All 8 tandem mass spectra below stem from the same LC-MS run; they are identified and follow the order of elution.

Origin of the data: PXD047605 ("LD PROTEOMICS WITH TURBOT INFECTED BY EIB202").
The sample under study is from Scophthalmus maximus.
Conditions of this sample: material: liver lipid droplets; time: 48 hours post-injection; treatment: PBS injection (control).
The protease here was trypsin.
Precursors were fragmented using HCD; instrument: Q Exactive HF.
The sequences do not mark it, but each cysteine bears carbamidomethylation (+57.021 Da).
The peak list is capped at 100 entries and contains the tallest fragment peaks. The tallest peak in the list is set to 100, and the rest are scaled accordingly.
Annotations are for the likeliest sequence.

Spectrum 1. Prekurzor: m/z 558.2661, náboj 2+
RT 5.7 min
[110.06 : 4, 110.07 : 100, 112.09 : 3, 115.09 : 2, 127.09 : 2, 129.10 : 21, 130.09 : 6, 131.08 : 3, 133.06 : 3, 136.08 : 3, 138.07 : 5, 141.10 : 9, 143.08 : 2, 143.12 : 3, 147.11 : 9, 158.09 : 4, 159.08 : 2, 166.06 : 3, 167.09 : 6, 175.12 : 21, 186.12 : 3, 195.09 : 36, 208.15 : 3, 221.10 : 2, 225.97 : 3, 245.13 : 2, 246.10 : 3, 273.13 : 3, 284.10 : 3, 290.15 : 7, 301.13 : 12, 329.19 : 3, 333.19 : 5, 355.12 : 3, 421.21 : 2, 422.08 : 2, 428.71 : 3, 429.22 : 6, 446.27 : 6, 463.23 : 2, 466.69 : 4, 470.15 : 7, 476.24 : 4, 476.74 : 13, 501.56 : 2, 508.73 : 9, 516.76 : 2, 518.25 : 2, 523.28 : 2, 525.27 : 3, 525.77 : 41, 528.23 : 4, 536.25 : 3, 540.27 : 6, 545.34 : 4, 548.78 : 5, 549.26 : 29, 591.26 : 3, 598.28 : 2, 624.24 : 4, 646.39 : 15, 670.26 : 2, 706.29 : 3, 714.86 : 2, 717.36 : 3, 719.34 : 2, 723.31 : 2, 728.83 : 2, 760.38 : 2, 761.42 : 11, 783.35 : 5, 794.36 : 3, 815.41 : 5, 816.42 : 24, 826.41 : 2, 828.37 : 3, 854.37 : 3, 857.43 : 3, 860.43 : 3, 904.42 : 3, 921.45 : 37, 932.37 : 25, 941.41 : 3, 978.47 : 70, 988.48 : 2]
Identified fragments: 175.12: y1 +R | 333.19: y3 +AS | 446.27: y4 +I | 545.34: y5 +V | 646.39: y6 +T | 761.42: y7 +D | 921.45: y8 +C | 978.47: y9 +G | 195.09: b2 +HG | 355.12: b3 +C | 470.15: b4 +D | 670.26: b6 +TV | 783.35: b7 +I | 941.41: b9 +AS | 158.09: y1-NH3 | 245.13: y2-NH3 | 904.42: y8-NH3 | 167.09: a2 | 549.26: parent-H2O 2+ | 131.08: internal AS-CO | 159.08: internal AS | 110.07: imm(H) | 112.09: imm(R-NH3)
Rank 1: HGCDTVIASR
Assignment confidence: very strong
Residues the ladder does not order: A8-S9

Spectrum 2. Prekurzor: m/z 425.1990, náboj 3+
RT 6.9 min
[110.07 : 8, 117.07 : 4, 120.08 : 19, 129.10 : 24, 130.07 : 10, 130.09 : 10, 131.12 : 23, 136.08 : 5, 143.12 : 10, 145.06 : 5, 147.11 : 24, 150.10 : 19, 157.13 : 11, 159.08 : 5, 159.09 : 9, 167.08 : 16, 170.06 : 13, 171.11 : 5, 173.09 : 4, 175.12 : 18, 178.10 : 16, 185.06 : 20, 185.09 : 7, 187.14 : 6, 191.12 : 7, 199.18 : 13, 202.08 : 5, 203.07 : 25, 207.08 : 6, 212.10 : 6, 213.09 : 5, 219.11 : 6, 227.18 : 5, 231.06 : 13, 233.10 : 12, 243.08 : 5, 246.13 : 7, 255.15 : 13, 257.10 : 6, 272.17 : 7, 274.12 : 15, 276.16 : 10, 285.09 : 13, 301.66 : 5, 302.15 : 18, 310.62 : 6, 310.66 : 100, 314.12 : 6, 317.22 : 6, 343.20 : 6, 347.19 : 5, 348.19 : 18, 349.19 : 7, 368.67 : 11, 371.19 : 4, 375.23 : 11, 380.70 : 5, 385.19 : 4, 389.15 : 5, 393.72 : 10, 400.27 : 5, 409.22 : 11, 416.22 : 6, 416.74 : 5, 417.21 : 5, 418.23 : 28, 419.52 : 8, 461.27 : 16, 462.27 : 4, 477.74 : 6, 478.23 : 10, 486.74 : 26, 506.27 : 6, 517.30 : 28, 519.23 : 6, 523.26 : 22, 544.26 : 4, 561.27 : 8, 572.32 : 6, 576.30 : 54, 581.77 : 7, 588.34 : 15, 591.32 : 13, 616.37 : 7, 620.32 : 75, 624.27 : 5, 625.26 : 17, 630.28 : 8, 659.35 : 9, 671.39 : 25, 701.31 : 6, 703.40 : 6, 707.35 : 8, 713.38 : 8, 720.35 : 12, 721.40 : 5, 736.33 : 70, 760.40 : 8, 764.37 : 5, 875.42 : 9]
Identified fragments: 175.12: y1 +R | 272.17: y2 +P | 400.27: y3 +K | 572.32: y5 +GD | 659.35: y6 +S | 760.40: y7 +T | 380.70: y7 2+ | 875.42: y8 +D | 486.74: y9 2+ +P | 544.26: y10 2+ +D | 255.15: y2-NH3 | 477.74: y9-H2O 2+ | 478.23: y9-NH3 2+ | 274.12: a2 | 419.52: parent-NH3 3+ | 159.09: imm(W)
Rank 1: WDPDTSGDKPR
Assignment confidence: strong
Residues the ladder does not order: G7-D8
Further peaks fit a co-eluting peptide: M[+15.9949]SVAEAVK (2+, m/z 425.72): 147.11: y1 | 317.22: y3 | 517.30: y5 | 616.37: y6 | 703.40: y7

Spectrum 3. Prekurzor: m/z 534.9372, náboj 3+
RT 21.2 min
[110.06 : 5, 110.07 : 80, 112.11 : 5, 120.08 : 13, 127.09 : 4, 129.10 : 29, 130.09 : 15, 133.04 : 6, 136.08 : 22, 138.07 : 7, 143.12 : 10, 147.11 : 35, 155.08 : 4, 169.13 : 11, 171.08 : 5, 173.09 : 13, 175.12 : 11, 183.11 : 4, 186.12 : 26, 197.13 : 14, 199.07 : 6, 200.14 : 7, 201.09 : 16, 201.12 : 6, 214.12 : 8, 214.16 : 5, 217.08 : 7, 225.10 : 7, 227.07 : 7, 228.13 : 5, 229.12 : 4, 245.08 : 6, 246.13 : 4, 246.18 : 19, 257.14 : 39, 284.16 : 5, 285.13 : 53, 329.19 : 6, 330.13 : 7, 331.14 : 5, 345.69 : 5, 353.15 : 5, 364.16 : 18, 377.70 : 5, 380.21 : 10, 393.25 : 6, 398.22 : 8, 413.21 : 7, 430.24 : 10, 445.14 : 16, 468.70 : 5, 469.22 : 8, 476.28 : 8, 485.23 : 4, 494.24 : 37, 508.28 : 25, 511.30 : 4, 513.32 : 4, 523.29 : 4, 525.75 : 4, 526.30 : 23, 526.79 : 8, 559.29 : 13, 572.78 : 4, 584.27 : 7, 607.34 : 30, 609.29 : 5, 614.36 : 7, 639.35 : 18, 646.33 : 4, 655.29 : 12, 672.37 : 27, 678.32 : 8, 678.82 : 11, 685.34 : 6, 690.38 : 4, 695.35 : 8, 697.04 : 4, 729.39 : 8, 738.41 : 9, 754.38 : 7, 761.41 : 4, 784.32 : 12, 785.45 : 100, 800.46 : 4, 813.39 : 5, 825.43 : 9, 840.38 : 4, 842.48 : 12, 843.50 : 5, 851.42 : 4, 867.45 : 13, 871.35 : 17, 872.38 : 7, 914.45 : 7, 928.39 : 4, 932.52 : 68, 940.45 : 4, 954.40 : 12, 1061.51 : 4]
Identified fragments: 175.12: y1 +R | 685.34: y6 | 813.39: y7 +Q | 914.45: y8 +T | 1061.51: y9 +F | 695.35: y12 2+ +INT | 214.12: b2 +NV | 572.78: y10-H2O 2+ | 186.12: a2 | 110.07: imm(H) | 120.08: imm(F)
Rank 1: NVINTFTQTANHSR
Assignment confidence: strong
Residues the ladder does not order: N1-V2, I3-T5, T9-S13
Further peaks fit a co-eluting peptide: EDAM[+15.9949]VDFVK (2+, m/z 535.25): 147.11: y1 | 245.08: b2 | 246.18: y2 | 393.25: y3 | 508.28: y4 | 607.34: y5 | 754.38: y6 | 825.43: y7 | 940.45: y8

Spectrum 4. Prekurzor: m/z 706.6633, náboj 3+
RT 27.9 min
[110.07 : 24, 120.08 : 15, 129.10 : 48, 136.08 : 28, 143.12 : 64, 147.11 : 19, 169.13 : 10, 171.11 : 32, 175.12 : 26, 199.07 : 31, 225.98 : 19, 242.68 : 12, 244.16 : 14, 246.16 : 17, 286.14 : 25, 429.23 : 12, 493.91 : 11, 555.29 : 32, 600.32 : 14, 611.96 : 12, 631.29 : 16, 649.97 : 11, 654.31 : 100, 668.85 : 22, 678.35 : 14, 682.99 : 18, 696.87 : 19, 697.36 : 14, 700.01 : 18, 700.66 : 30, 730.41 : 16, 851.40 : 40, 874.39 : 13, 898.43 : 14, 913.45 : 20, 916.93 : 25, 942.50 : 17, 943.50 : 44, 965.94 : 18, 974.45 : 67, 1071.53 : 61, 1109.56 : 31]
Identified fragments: 175.12: y1 +R | 246.16: y2 +A | 730.41: y6 | 1071.53: y9 +PED | 600.32: y10 2+ +K | 668.85: y11 2+ +H | 851.40: y14 2+ +SYD | 916.93: y15 2+ +M | 974.45: y16 2+ +D | 649.97: y16 3+ | 682.99: y17 3+ +V | 171.11: b2 +AV | 286.14: b3 +D | 965.94: y16-NH3 2+ | 143.12: a2 | 700.66: parent-H2O 3+ | 110.07: imm(H) | 136.08: imm(Y)
Rank 1: AVDMSYDHKPEDELELAR
Assignment confidence: very strong
Residues the ladder does not order: S5-D7, P10-D12, E13-L16

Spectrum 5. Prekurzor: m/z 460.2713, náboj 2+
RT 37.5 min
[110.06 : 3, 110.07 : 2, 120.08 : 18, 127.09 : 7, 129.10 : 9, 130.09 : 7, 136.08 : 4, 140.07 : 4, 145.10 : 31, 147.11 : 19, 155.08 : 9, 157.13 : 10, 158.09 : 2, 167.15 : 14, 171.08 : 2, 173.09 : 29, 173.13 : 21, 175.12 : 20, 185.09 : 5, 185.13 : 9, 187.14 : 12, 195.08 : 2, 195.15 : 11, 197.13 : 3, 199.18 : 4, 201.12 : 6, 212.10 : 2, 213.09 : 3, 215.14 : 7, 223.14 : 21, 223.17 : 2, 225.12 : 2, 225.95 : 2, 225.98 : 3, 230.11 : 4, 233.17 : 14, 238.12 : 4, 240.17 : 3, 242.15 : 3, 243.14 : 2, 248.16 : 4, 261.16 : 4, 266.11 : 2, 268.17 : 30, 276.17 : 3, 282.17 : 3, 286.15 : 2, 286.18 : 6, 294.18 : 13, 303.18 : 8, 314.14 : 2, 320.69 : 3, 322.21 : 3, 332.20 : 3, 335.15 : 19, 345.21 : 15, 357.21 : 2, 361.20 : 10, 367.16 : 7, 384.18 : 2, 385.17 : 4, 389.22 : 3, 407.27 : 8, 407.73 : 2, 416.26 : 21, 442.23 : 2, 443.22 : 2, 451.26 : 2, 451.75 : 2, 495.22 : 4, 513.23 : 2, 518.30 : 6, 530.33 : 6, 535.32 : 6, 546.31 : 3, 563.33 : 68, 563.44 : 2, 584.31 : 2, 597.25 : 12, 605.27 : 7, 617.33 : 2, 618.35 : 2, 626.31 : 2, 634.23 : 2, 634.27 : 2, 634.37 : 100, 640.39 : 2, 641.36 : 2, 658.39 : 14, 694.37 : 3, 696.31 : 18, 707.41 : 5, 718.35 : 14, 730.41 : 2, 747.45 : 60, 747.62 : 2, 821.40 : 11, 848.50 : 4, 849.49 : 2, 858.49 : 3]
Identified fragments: 175.12: y1 +R | 303.18: y2 +Q | 416.26: y3 +L | 563.33: y4 +F | 282.17: y4 2+ | 634.37: y5 +A | 747.45: y6 +L | 848.50: y7 +T | 173.09: b2 +AT | 357.21: b4 +LA | 158.09: y1-NH3 | 546.31: y4-NH3 | 155.08: b2-H2O | 268.17: b3-H2O | 145.10: a2 | 451.26: parent-H2O 2+ | 157.13: internal LA-CO | 185.13: internal LA | 187.14: internal TL-CO | 197.13: internal TL-H2O | 215.14: internal TL | 233.17: internal FL-CO | 242.15: internal LQ | 261.16: internal FL | 332.20: internal LAF | 389.22: internal FLQ | 120.08: imm(F)
Rank 1: ATLAFLQR
Assignment confidence: very strong
Residues the ladder does not order: none

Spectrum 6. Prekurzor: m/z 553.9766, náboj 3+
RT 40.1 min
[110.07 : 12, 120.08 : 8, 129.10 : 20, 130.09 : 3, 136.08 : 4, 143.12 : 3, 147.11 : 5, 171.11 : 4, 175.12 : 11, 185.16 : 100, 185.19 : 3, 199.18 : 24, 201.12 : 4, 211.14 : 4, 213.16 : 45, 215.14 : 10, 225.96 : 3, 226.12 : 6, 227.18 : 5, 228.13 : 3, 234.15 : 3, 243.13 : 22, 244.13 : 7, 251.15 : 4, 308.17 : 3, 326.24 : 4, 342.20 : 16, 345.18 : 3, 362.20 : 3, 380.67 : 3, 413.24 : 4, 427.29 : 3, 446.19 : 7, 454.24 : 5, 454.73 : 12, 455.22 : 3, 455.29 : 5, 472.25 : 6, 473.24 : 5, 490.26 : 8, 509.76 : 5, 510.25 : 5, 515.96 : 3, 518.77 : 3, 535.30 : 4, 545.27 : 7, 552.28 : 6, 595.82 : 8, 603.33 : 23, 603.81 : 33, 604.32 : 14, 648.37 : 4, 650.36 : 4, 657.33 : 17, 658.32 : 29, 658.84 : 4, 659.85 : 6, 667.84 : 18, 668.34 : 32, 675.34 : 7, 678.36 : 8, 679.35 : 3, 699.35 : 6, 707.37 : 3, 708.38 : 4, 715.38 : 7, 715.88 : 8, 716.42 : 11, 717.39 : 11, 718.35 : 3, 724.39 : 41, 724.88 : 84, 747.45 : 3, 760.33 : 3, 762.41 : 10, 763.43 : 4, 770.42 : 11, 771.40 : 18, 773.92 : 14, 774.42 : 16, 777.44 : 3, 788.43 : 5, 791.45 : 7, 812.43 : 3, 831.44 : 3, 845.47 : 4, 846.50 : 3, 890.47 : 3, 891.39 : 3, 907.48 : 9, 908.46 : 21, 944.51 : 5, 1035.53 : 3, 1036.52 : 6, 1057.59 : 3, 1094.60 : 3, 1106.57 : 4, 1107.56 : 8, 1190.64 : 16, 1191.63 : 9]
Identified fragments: 147.11: y1 +K | 234.15: y2 +S | 362.20: y3 +Q | 490.26: y4 +Q | 716.42: y6 +LL | 845.47: y7 +E | 1190.64: y10 +PTF | 595.82: y10 2+ | 717.39: y12 2+ +DK | 773.92: y13 2+ +I | 227.18: b2 +II | 342.20: b3 +D | 944.51: b8 | 1057.59: b9 +L | 129.10: y1-H2O | 130.09: y1-NH3 | 345.18: y3-NH3 | 472.25: y4-H2O | 473.24: y4-NH3 | 708.38: y12-H2O 2+ | 199.18: a2 | 120.08: imm(F) | 774.42: y13 2+ M+1
Rank 1: IIDKPTFELLQQSK
Assignment confidence: strong
Residues the ladder does not order: P5-F7

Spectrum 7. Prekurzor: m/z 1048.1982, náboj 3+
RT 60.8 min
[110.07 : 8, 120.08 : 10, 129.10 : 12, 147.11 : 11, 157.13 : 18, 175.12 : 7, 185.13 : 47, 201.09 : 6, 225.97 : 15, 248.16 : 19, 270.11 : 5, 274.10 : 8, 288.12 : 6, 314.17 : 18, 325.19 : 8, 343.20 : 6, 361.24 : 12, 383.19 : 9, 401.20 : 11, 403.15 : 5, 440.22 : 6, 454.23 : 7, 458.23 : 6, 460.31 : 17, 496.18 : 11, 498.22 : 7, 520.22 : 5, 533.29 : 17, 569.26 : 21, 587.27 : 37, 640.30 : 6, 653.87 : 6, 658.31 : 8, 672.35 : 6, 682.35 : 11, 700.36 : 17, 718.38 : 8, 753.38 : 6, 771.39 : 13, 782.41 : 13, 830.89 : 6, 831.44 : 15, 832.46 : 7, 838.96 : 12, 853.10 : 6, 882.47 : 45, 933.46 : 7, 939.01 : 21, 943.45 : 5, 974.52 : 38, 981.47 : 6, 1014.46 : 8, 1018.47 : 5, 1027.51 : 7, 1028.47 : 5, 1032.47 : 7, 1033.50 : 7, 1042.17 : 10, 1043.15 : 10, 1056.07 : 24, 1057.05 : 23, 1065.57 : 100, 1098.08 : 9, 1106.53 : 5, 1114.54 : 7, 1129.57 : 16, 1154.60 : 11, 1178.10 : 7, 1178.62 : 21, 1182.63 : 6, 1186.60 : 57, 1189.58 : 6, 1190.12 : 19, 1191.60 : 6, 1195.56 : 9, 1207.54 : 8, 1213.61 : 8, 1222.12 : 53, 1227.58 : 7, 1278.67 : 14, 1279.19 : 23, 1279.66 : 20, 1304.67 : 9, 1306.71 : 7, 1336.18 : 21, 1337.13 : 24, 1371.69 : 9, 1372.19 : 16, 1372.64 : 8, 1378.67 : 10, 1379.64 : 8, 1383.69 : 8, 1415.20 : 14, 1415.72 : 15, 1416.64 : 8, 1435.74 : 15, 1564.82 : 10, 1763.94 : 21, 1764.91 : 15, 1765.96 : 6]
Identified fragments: 147.11: y1 +K | 248.16: y2 +T | 361.24: y3 +I | 460.31: y4 +V | 831.44: y8 | 1065.57: y10 +PH | 533.29: y10 2+ | 1306.71: y12 +QL | 653.87: y12 2+ | 1435.74: y13 +E | 718.38: y13 2+ | 782.41: y14 2+ +Q | 838.96: y15 2+ +L | 1763.94: y16 +S | 882.47: y16 2+ | 939.01: y17 2+ +I | 974.52: y18 2+ +A | 1056.07: y19 2+ +Y | 1129.57: y20 2+ +M[+15.9949] | 1186.60: y21 2+ +N | 1222.12: y22 2+ +A | 1278.67: y23 2+ +L | 1336.18: y24 2+ +D | 1371.69: y25 2+ +A | 1415.20: y26 2+ +S | 185.13: b2 +LA | 314.17: b3 +E | 401.20: b4 +S | 587.27: b6 +AD | 700.36: b7 +L | 771.39: b8 +A | 1032.47: b10 +NM[+15.9949] | 1379.64: b13 +YAI | 129.10: y1-H2O | 343.20: y6-H2O 2+ | 1154.60: y21-CH4SO 2+ | 1178.10: y21-NH3 2+ | 1190.12: y22-CH4SO 2+ | 1213.61: y22-NH3 2+ | 383.19: b4-H2O | 454.23: b5-H2O | 569.26: b6-H2O | 682.35: b7-H2O | 753.38: b8-H2O | 1014.46: b10-H2O | 157.13: a2 | 201.09: internal AE | 270.11: internal AES-H2O | 274.10: internal SAD | 288.12: internal AES | 403.15: internal ESAD | 458.23: internal SLQE | 496.18: internal ANM[+15.9949]Y | 110.07: imm(H) | 1372.19: y25 2+ M+1
Rank 1: LAESADLANM[+15.9949]YAISLQEQLPHGAQDVITK
Assignment confidence: very strong
Organism: Scophthalmus maximus
Residues the ladder does not order: L1-A2, Q18-L19, P20-H21, G22-D25

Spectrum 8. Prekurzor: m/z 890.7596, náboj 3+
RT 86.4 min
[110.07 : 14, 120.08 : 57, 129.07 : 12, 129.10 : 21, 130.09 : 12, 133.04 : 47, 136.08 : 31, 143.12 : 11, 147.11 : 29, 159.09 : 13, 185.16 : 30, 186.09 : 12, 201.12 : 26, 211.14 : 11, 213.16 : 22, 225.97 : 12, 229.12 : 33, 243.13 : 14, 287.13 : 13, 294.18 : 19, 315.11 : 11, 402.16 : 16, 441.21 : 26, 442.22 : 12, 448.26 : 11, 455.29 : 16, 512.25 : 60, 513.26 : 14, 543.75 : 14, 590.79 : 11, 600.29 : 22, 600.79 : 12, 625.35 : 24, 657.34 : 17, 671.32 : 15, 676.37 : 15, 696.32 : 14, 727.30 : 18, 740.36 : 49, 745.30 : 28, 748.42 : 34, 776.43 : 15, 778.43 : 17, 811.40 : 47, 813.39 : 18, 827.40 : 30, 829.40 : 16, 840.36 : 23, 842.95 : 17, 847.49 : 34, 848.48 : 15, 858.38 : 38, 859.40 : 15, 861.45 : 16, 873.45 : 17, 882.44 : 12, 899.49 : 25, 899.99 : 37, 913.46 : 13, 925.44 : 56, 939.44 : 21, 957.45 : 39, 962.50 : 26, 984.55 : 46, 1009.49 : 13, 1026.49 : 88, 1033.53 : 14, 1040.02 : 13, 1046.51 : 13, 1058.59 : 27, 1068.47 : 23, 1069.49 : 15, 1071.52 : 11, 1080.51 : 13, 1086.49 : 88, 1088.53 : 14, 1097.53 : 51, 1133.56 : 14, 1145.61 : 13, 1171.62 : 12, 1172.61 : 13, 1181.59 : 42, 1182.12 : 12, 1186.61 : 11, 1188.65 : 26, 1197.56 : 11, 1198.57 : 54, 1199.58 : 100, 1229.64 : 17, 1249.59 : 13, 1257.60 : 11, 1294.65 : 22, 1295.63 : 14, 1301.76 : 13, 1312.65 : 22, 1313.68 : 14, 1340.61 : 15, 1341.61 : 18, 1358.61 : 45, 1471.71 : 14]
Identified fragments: 147.11: y1 +K | 294.18: y2 +F | 441.21: y3 +M[+15.9949] | 512.25: y4 +A | 625.35: y5 +I | 740.36: y6 +D | 811.40: y7 +A | 925.44: y8 +N | 1026.49: y9 +T | 1097.53: y10 +A | 1198.57: y11 +T | 1358.61: y12 +C | 1471.71: y13 +L | 129.07: b2 +GA | 186.09: b3 +G | 287.13: b4 +T | 402.16: b5 +D | 745.30: b8 +EDV | 858.38: b9 +L | 957.45: b10 +V | 1086.49: b11 +E | 1199.58: b12 +L | 1312.65: b13 +L | 129.10: y1-H2O | 130.09: y1-NH3 | 448.26: y4-CH4SO | 676.37: y6-CH4SO | 861.45: y8-CH4SO | 962.50: y9-CH4SO | 1033.53: y10-CH4SO | 1080.51: y10-NH3 | 590.79: y11-H2O 2+ | 1340.61: y12-H2O | 1341.61: y12-NH3 | 727.30: b8-H2O | 840.36: b9-H2O | 939.44: b10-H2O | 1068.47: b11-H2O | 1181.59: b12-H2O | 1294.65: b13-H2O | 185.16: internal VL-CO | 201.12: internal VE-CO | 213.16: internal VL | 229.12: internal VE | 243.13: internal EL | 455.29: internal LVEL | 120.08: imm(F) | 133.04: imm(C(cam))
Rank 1: GAGTDEDVLVELLCTATNADIAM[+15.9949]FK
Assignment confidence: very strong
Residues the ladder does not order: G1-A2, E6-V8